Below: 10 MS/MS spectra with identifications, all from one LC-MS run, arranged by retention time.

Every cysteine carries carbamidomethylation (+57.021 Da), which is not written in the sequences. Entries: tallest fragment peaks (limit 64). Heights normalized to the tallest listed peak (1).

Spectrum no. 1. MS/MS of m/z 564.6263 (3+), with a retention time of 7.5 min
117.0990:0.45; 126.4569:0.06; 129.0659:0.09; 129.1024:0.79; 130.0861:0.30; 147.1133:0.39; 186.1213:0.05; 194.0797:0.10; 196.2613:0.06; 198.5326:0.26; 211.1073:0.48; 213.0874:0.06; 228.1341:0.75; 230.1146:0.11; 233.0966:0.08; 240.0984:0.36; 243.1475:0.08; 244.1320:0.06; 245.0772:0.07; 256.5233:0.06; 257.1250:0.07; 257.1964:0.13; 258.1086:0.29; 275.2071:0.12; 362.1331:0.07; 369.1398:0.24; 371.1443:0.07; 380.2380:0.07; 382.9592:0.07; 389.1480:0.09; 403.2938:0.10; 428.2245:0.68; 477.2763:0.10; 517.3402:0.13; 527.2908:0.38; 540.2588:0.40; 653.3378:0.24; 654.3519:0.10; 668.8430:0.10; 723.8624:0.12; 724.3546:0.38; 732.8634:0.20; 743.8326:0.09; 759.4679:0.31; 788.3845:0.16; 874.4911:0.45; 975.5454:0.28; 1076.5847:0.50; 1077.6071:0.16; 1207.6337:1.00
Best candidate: VQQEMTTDELNKKK
P(correct): 99%
Peak assignments: 129.1024 (y1-18) | 130.0861 (y1-17) | 147.1133 (y1) | 211.1073 (b2-17) | 228.1341 (b2) | 230.1146 (int(QE-28)) | 233.0966 (int(MT)) | 240.0984 (int(QE-18)) | 245.0772 (int(DE)) | 257.1250 (int(QQ)) | 257.1964 (y2-18) | 258.1086 (int(QE)) | 275.2071 (y2) | 380.2380 (y6(2+)) | 389.1480 (int(QEM)) | 517.3402 (y4) | 668.8430 (y11(2+)) | 723.8624 (y12-18(2+)) | 724.3546 (y12-17(2+)) | 732.8634 (y12(2+)) | 759.4679 (y6) | 788.3845 (y13-17(2+)) | 874.4911 (y7) | 975.5454 (y8) | 1076.5847 (y9) | 1207.6337 (y10)

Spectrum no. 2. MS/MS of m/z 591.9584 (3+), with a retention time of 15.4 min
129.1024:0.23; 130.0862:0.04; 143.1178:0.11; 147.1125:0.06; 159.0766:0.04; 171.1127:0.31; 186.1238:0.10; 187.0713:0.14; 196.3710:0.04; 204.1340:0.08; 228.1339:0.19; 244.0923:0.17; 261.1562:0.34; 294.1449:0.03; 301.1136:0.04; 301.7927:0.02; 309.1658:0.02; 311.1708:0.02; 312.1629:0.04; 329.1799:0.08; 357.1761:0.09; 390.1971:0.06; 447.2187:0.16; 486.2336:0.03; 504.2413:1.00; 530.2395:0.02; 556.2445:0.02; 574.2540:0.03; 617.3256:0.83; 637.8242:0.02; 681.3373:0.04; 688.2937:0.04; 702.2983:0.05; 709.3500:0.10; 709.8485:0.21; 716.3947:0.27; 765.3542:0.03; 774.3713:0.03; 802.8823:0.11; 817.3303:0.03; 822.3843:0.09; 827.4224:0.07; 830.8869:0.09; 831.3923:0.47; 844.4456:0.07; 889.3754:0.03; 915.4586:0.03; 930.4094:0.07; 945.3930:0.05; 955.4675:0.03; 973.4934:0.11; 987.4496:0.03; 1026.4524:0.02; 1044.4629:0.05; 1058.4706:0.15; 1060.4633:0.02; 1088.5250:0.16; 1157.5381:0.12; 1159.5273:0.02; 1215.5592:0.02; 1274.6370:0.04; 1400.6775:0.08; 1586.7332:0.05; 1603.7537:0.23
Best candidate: LGGEGSGKDEQVLGGEGGK
P(correct): 99%
Peak assignments: 129.1024 (y1-18) | 130.0862 (y1-17) | 143.1178 (a2) | 147.1125 (y1) | 159.0766 (int(GE-28)) | 171.1127 (b2) | 186.1238 (y2-18) | 187.0713 (int(GE)) | 204.1340 (y2) | 228.1339 (b3) | 244.0923 (int(GGE)) | 261.1562 (y3) | 301.1136 (int(GGEG)) | 309.1658 (y7(2+)) | 329.1799 (a4) | 357.1761 (b4) | 390.1971 (y4) | 447.2187 (y5) | 486.2336 (y6-18) | 504.2413 (y6) | 617.3256 (y7) | 709.3500 (y15(2+)) | 716.3947 (y8) | 765.3542 (y16-17(2+)) | 822.3843 (y18-17(2+)) | 827.4224 (y9-17) | 830.8869 (y18(2+)) | 844.4456 (y9) | 930.4094 (b10) | 973.4934 (y10) | 1058.4706 (b11) | 1088.5250 (y11) | 1157.5381 (b12) | 1400.6775 (y15-17) | 1586.7332 (y17-17) | 1603.7537 (y17)

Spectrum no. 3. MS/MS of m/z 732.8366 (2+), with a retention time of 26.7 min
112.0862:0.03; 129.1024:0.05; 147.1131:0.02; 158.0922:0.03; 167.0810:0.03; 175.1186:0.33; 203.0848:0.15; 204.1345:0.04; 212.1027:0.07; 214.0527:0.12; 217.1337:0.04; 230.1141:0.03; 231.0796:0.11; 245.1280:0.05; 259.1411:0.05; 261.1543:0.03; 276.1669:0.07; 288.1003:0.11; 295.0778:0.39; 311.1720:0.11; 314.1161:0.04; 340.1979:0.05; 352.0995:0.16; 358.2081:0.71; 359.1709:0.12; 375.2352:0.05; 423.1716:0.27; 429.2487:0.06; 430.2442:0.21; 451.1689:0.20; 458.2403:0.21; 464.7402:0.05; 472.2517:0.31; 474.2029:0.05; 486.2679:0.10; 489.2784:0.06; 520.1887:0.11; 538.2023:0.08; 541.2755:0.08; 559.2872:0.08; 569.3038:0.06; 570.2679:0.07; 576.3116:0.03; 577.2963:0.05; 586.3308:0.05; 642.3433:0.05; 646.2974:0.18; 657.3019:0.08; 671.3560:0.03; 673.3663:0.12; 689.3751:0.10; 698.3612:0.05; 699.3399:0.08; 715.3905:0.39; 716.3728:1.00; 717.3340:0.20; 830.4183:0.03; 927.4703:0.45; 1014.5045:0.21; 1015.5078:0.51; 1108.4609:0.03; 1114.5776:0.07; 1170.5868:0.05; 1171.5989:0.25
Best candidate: M[Oxidation]M[Oxidation]GVSPIACGAPGGK
P(correct): 99%
Peak assignments: 129.1024 (y1-18) | 147.1131 (y1) | 204.1345 (y2) | 212.1027 (int(PGG)) | 231.0796 (b2-64) | 261.1543 (y3) | 288.1003 (b3-64) | 295.0778 (b2) | 340.1979 (y4-18) | 352.0995 (b3) | 358.2081 (y4) | 359.1709 (y8(2+)) | 423.1716 (a4) | 429.2487 (y5) | 451.1689 (b4) | 474.2029 (b5-64) | 486.2679 (y6) | 520.1887 (b5-18) | 538.2023 (b5) | 570.2679 (int(PIACGA)) | 646.2974 (y7) | 717.3340 (y8) | 830.4183 (y9) | 927.4703 (y10) | 1014.5045 (y11) | 1170.5868 (y13)

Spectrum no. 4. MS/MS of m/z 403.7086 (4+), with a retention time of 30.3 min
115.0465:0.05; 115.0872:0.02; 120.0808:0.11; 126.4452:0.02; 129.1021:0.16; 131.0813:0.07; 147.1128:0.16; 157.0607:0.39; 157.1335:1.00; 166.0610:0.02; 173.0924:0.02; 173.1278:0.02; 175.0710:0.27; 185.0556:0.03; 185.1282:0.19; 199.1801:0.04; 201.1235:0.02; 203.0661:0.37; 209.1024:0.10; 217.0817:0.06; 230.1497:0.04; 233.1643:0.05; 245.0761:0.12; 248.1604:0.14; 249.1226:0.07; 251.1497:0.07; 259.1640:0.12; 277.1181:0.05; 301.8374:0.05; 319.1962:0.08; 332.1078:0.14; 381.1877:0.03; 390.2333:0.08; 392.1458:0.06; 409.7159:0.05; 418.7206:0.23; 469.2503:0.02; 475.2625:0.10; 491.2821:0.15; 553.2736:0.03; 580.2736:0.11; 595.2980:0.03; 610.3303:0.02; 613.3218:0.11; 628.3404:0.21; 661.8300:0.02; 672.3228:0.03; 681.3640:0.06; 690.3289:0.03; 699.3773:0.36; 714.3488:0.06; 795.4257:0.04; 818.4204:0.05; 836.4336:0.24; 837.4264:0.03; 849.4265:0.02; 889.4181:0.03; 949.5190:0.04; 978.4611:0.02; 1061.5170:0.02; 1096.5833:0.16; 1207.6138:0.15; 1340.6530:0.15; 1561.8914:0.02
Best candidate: ALSDEFLHAHTAATK
P(correct): 99%
Peak assignments: 120.0808 (imm F) | 129.1021 (y1-18) | 147.1128 (y1) | 157.1335 (a2) | 173.0924 (int(TA)) | 173.1278 (int(LS-28)) | 175.0710 (int(SD-28)) | 185.0556 (int(SD-18)) | 185.1282 (b2) | 201.1235 (int(LS)) | 203.0661 (int(SD)) | 209.1024 (int(HA)) | 217.0817 (int(DE-28)) | 230.1497 (y2-18) | 245.0761 (int(DE)) | 248.1604 (y2) | 249.1226 (int(EF-28)) | 251.1497 (int(LH)) | 277.1181 (int(EF)) | 319.1962 (y3) | 332.1078 (int(SDE)) | 381.1877 (int(AHTA)) | 390.2333 (y4) | 392.1458 (int(DEF)) | 409.7159 (y8-18(2+)) | 418.7206 (y8(2+)) | 475.2625 (y9(2+)) | 491.2821 (y5) | 610.3303 (y6-18) | 613.3218 (y11(2+)) | 628.3404 (y6) | 661.8300 (y12-18(2+)) | 681.3640 (y7-18) | 699.3773 (y7) | 714.3488 (y13(2+)) | 818.4204 (y8-18) | 836.4336 (y8) | 949.5190 (y9) | 1096.5833 (y10) | 1207.6138 (y11-18) | 1340.6530 (y12)

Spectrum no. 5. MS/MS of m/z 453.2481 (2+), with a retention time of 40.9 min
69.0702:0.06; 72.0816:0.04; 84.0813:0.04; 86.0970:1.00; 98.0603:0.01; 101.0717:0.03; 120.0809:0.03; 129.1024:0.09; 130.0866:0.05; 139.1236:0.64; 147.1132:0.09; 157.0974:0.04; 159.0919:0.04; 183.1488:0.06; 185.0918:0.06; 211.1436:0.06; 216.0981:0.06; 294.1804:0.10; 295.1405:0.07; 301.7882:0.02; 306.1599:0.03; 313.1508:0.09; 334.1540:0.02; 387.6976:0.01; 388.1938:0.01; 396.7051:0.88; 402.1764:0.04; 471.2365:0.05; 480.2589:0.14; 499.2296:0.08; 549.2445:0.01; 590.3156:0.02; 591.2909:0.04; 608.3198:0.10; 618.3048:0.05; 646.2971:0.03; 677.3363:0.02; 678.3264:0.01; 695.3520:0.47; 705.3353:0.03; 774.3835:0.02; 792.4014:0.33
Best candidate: IPSQWFK
P(correct): 99%
Peak assignments: 84.0813 (imm K-17) | 86.0970 (imm L/I) | 101.0717 (imm Q) | 120.0809 (imm F) | 129.1024 (y1-18) | 130.0866 (y1-17) | 147.1132 (y1) | 157.0974 (int(PS-28)) | 159.0919 (imm W) | 183.1488 (a2) | 185.0918 (int(PS)) | 211.1436 (b2) | 216.0981 (int(SQ)) | 294.1804 (y2) | 295.1405 (int(PSQ-18)) | 306.1599 (int(WF-28)) | 313.1508 (int(PSQ)) | 334.1540 (int(WF)) | 387.6976 (y6-18(2+)) | 388.1938 (y6-17(2+)) | 396.7051 (y6(2+)) | 402.1764 (int(SQW)) | 480.2589 (y3) | 499.2296 (int(PSQW)) | 549.2445 (int(SQWF)) | 591.2909 (y4-17) | 608.3198 (y4) | 646.2971 (int(PSQWF)) | 677.3363 (y5-18) | 678.3264 (y5-17) | 695.3520 (y5) | 774.3835 (y6-18) | 792.4014 (y6)

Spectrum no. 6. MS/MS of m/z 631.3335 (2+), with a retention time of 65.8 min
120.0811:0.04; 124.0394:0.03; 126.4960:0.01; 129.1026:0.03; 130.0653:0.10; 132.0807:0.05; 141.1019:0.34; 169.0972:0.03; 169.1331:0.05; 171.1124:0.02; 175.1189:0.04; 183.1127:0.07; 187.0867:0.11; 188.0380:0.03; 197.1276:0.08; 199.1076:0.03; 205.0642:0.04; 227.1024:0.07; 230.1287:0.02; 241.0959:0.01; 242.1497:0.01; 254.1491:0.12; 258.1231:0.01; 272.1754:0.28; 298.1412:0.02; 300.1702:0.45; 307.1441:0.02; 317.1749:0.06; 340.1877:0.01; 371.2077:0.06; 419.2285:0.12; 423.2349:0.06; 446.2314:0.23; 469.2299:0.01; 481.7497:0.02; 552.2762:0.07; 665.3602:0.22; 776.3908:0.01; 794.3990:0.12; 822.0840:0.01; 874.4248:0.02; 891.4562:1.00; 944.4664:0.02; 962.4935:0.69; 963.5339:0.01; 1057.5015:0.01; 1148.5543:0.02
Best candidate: LWAPEIETFR
P(correct): 99%
Peak assignments: 120.0811 (imm F) | 141.1019 (int(AP-28)) | 169.0972 (int(AP)) | 175.1189 (y1) | 199.1076 (int(PE-28)) | 227.1024 (int(PE)) | 230.1287 (int(WA-28)) | 258.1231 (int(WA)) | 272.1754 (a2) | 298.1412 (int(APE)) | 300.1702 (b2) | 340.1877 (int(PEI)) | 371.2077 (b3) | 423.2349 (y3) | 446.2314 (y7(2+)) | 469.2299 (int(PEIE)) | 481.7497 (y8(2+)) | 552.2762 (y4) | 665.3602 (y5) | 776.3908 (y6-18) | 794.3990 (y6) | 874.4248 (y7-17) | 891.4562 (y7) | 962.4935 (y8)

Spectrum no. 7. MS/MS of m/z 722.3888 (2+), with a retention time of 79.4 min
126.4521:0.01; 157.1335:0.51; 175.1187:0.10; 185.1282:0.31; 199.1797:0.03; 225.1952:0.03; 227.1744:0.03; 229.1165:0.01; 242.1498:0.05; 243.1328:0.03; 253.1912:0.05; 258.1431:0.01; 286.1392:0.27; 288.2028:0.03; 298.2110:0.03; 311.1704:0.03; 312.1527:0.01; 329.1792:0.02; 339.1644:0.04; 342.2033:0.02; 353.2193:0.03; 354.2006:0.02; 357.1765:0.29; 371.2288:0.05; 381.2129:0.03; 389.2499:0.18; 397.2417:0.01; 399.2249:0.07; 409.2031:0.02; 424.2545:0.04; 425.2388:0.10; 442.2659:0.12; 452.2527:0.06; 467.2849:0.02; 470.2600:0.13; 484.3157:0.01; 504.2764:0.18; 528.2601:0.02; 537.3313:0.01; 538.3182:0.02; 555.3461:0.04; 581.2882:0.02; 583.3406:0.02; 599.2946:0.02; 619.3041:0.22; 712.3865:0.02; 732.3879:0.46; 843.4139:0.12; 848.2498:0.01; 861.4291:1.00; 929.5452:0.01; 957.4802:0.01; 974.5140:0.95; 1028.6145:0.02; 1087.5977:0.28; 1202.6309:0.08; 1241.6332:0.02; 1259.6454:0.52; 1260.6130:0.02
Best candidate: ALGDLLELDDTIR
P(correct): 99%
Peak assignments: 157.1335 (a2) | 175.1187 (y1) | 185.1282 (b2) | 199.1797 (int(LL-28)) | 227.1744 (int(LL)) | 229.1165 (int(DL)) | 242.1498 (b3) | 243.1328 (int(LE)) | 286.1392 (int(LGD)) | 288.2028 (y2) | 329.1792 (a4) | 339.1644 (b4-18) | 342.2033 (int(DLL)) | 357.1765 (b4) | 389.2499 (y3) | 399.2249 (int(LGDL)) | 442.2659 (a5) | 452.2527 (b5-18) | 470.2600 (b5) | 504.2764 (y4) | 555.3461 (a6) | 583.3406 (b6) | 619.3041 (y5) | 712.3865 (b7) | 732.3879 (y6) | 843.4139 (y7-18) | 861.4291 (y7) | 957.4802 (y8-17) | 974.5140 (y8) | 1087.5977 (y9) | 1202.6309 (y10) | 1241.6332 (y11-18) | 1259.6454 (y11)

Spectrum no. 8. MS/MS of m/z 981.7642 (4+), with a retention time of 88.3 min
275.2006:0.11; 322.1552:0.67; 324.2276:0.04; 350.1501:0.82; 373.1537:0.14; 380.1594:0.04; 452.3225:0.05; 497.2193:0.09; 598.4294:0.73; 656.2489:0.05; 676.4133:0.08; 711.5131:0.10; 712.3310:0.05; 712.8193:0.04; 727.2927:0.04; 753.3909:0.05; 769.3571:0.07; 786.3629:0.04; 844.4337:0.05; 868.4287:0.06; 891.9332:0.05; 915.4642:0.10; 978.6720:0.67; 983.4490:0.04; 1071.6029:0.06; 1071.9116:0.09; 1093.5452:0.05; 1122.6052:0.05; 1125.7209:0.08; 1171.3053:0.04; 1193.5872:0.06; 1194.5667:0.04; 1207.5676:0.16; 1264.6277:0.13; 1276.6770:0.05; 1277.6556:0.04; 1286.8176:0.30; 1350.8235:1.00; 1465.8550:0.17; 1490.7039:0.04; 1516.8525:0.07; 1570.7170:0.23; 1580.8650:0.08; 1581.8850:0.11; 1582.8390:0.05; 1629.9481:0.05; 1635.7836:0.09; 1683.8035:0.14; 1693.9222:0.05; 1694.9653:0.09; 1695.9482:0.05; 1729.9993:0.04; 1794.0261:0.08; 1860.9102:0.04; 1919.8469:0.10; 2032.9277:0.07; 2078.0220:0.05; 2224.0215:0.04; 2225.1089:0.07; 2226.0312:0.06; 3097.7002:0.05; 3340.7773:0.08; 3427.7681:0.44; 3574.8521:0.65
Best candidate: YWFSEGGPLRAPEEGGADIVVIDDPQM[Oxidation]PGLIPLIKK
P(correct): 90%
Peak assignments: 322.1552 (a2) | 324.2276 (int(LIP)) | 350.1501 (b2) | 373.1537 (int(PQM[Oxidation])) | 452.3225 (int(PLIK)) | 497.2193 (b3) | 598.4294 (y5) | 711.5131 (y6) | 978.6720 (y9) | 1125.7209 (y10) | 1193.5872 (b10) | 1264.6277 (b11) | 1286.8176 (y12-64) | 1350.8235 (y12) | 1465.8550 (y13) | 1490.7039 (b13) | 1580.8650 (y14) | 1629.9481 (y15-64) | 1693.9222 (y15) | 1919.8469 (b18) | 2032.9277 (b19) | 3097.7002 (y29) | 3340.7773 (y32) | 3427.7681 (y33) | 3574.8521 (y34)

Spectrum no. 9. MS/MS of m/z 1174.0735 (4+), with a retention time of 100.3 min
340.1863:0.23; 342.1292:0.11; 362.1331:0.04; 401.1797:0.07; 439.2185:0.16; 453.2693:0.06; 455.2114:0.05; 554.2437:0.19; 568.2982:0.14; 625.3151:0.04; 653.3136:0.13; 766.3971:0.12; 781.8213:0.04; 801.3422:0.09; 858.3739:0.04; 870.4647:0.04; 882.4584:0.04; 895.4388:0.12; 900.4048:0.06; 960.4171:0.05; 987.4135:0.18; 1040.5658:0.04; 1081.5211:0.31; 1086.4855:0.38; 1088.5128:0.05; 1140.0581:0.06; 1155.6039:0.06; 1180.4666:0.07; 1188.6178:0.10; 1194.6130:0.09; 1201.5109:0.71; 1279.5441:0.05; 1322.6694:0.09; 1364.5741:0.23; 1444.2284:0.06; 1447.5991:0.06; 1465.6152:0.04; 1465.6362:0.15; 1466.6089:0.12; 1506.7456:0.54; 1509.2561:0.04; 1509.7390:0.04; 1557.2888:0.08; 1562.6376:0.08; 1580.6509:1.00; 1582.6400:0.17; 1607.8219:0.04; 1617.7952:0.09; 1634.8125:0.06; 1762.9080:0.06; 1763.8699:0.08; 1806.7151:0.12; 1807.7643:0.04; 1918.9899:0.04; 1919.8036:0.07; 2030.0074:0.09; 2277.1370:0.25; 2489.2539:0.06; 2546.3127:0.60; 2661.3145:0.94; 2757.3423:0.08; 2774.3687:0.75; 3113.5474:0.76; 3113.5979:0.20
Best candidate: DWVADRDEVDYTDPELIDGIVTEQGVKQPSQIWELVDYEK
P(correct): 99%
Peak assignments: 340.1863 (int(PEL)) | 342.1292 (int(DPE)) | 401.1797 (b3) | 439.2185 (y3) | 453.2693 (int(PELI)) | 455.2114 (int(DPEL)) | 554.2437 (y4) | 568.2982 (int(PELID)) | 625.3151 (int(PELIDG)) | 653.3136 (y5) | 766.3971 (y6) | 781.8213 (b13-18(2+)) | 858.3739 (b7) | 895.4388 (y7) | 960.4171 (b16(2+)) | 987.4135 (b8) | 1081.5211 (y8) | 1086.4855 (b9) | 1188.6178 (y20(2+)) | 1194.6130 (y9) | 1201.5109 (b10) | 1322.6694 (y10) | 1364.5741 (b11) | 1447.5991 (b12-18) | 1465.6152 (b12) | 1506.7456 (y12) | 1557.2888 (y27(2+)) | 1562.6376 (b13-18) | 1580.6509 (b13) | 1617.7952 (y13-17) | 1634.8125 (y13) | 1762.9080 (y14) | 1918.9899 (y16) | 2030.0074 (y17-17) | 2277.1370 (y19) | 2546.3127 (y22) | 2661.3145 (y23) | 3113.5979 (y27)

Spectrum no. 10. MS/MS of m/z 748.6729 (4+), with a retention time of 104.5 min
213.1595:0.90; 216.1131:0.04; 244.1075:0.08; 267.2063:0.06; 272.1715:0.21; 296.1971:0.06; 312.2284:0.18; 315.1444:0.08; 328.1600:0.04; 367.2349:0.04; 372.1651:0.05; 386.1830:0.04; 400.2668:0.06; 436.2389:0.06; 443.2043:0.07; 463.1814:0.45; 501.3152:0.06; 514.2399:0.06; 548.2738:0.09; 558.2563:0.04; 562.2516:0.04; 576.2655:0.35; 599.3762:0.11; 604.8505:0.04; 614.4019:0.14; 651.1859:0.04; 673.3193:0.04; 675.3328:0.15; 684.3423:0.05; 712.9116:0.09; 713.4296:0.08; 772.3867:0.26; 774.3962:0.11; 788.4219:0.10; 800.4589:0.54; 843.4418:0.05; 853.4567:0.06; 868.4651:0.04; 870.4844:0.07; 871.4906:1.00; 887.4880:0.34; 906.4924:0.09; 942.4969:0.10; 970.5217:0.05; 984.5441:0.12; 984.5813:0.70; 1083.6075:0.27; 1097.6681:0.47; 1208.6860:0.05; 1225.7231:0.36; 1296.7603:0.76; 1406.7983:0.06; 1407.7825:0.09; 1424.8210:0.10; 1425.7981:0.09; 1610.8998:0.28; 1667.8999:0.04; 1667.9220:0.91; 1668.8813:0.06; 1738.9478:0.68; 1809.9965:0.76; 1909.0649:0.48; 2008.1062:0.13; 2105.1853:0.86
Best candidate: VLVPSYDLPVVAAGWQAQLIAGELTKPR
P(correct): 99%
Peak assignments: 213.1595 (b2) | 216.1131 (int(GW-28)) | 244.1075 (int(GW)) | 272.1715 (y2) | 296.1971 (int(PVV)) | 312.2284 (b3) | 315.1444 (int(WQ)) | 328.1600 (int(QAQ)) | 367.2349 (int(PVVA)) | 372.1651 (int(GWQ)) | 386.1830 (int(WQA)) | 400.2668 (y3) | 443.2043 (int(AGWQ)) | 463.1814 (int(PSYD)) | 501.3152 (y4) | 514.2399 (int(WQAQ)) | 576.2655 (int(PSYDL)) | 604.8505 (y11-17(2+)) | 614.4019 (y5) | 673.3193 (int(PSYDLP)) | 712.9116 (y13(2+)) | 774.3962 (b7) | 800.4589 (y7) | 871.4906 (y8) | 887.4880 (b8) | 984.5441 (b9) | 984.5813 (y9) | 1083.6075 (b10) | 1097.6681 (y10) | 1225.7231 (y11) | 1296.7603 (y12) | 1406.7983 (y13-18) | 1407.7825 (y13-17) | 1424.8210 (y13) | 1610.8998 (y14) | 1667.9220 (y15) | 1738.9478 (y16) | 1809.9965 (y17) | 1909.0649 (y18) | 2008.1062 (b19) | 2105.1853 (y20)

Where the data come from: The sample was prepared from Sordaria macrospora. Sample details: strain: R19027 (wild type); genotype: wild type; genome: PRJNA391581; material: mycelium; time: 7 days; medium: BMM liquid medium; method: trypsin digestion, pH 8. Enzyme: trypsin.